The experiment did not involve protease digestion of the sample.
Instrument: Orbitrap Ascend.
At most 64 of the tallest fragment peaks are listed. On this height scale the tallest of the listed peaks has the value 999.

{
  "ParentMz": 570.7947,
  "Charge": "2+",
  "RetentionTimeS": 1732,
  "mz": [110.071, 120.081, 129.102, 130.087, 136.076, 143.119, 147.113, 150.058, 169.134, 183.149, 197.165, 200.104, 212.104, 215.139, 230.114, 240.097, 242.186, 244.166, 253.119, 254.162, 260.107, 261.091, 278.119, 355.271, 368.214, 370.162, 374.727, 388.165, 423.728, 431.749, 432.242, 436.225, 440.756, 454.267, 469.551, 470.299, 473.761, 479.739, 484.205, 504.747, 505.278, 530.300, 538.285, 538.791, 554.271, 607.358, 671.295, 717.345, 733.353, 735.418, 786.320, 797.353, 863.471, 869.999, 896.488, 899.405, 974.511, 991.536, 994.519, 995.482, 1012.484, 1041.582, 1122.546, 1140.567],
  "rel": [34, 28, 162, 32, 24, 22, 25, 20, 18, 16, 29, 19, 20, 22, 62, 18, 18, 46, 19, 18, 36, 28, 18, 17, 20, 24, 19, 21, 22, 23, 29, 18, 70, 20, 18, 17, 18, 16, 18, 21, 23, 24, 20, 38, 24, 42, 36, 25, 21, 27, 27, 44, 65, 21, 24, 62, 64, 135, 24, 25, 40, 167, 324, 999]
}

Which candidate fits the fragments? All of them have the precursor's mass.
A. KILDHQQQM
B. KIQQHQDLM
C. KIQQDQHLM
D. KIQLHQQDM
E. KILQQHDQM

Answer: A (KILDHQQQM).

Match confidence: high
Annotation: 110.071 imm. H, 150.058 y1, 242.186 b2, 260.107 y2-18, 261.091 y2-17, 278.119 y2, 355.271 b3, 368.214 b6^2+, 388.165 y3-18, 423.728 b7-17^2+, 432.242 b7^2+, 470.299 b4, 607.358 b5, 671.295 y5, 735.418 b6, 786.320 y6, 863.471 b7, 899.405 y7, 974.511 b8-17, 991.536 b8, 1012.484 y8